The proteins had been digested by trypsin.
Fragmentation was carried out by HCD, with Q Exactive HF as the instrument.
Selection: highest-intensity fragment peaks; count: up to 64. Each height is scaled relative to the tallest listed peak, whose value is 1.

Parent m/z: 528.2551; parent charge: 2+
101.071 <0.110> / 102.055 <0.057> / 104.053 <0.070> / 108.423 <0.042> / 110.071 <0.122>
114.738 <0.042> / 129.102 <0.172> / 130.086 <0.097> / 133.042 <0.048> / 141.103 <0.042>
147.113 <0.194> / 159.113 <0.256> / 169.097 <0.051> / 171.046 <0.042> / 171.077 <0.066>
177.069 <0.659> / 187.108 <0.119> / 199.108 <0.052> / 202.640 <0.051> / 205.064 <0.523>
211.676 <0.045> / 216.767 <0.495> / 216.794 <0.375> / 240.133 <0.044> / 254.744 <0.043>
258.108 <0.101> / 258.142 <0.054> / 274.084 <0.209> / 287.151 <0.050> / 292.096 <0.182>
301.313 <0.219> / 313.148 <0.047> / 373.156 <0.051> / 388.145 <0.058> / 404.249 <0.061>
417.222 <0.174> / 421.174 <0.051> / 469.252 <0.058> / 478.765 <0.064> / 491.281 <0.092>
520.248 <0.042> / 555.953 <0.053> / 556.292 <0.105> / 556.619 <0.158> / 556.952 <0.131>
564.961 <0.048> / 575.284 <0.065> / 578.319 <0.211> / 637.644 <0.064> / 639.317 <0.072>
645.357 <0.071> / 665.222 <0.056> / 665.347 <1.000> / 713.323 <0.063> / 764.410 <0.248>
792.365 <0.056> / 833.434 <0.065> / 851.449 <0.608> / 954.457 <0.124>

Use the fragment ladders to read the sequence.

Precursor at m/z 528.2551 and 2+, hence neutral mass 1054.496 Da.

The y-ion series, read from the C-terminus, with a start of 19.018 (water plus a proton):
y1 147.113: +128.095 = K
y 404.249: +257.136 = a gap that could be A + W, or E + K, or R + T
y 491.281: +87.032 = S
y 578.319: +87.038 = S
y 665.347: +87.028 = S
y 764.410: +99.063 = V
y 851.449: +87.039 = S
y 954.457: +103.008 = C
The whole peptide (MH+) lies 101.05 above the last y ion, matching T

Stepping through the b ions from the N-terminus, beginning from a proton (1.007):
b2 205.064: +204.057 = a gap that could be C + T, or G + M(+15.99)
b3 292.096: +87.032 = S

These singly charged ions give only part of the sequence: TCSVSSS[257.136 Da]K.

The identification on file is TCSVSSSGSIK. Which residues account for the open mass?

257.136: GSI, 257.138 by calculation
Whole peptide: calculated 1054.496 Da, measured 1054.496.

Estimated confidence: 0.99
Ions assigned:
mz,ion
129.102,y1-H2O
130.086,y1-NH3
147.113,y1
159.113,int. SV-CO
169.097,int. SV-H2O
177.069,a2
187.108,int. SV
205.064,b2
274.084,b3-H2O
292.096,b3
373.156,b4-H2O
404.249,y4
417.222,y9-H2O²⁺
491.281,y5
578.319,y6
665.347,y7
764.410,y8
833.434,y9-H2O
851.449,y9
954.457,y10